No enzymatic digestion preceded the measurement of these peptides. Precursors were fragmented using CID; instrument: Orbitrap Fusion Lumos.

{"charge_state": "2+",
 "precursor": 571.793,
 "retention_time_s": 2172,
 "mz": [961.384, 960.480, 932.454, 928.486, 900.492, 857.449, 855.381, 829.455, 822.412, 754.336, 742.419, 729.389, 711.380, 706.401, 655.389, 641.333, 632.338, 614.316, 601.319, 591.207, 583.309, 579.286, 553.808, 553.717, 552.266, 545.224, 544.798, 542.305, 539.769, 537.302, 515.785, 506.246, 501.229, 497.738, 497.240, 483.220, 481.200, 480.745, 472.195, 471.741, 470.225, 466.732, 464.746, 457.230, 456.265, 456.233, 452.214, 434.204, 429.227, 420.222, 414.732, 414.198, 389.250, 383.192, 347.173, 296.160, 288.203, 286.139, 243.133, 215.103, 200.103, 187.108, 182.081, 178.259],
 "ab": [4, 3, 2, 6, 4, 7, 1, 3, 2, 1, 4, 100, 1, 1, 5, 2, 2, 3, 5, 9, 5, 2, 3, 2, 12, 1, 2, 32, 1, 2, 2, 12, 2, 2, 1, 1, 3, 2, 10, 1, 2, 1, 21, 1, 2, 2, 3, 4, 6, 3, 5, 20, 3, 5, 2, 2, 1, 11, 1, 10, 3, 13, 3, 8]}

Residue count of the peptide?
Length: 10 residues.

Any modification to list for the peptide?
No, nothing to report.

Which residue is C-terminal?
That is leucine or isoleucine (L/I).

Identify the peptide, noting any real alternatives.
DVAQPDQTRI
Match confidence: confident

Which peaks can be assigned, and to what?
[(187.11, "a_2"), (200.10, "int AQ"), (215.10, "b_2"), (286.14, "b_3"), (288.20, "y_2"), (389.25, "y_3"), (414.20, "b_4"), (420.22, "y_7-H2O++"), (429.23, "y_7++"), (456.23, "y_8-NH3++"), (464.75, "y_8++"), (497.24, "b_9-H2O++"), (497.74, "b_9-NH3++"), (506.25, "b_9++"), (632.34, "y_5"), (711.38, "y_6-H2O"), (729.39, "y_6"), (754.34, "b_7"), (855.38, "b_8"), (857.45, "y_7"), (928.49, "y_8")]
Probably mixed in: EIASSLPAAQR [z=2] - b_2 243.13, y_5 542.31, b_6 601.32, y_6 655.39, y_7 742.42, y_8 829.46, y_9 900.49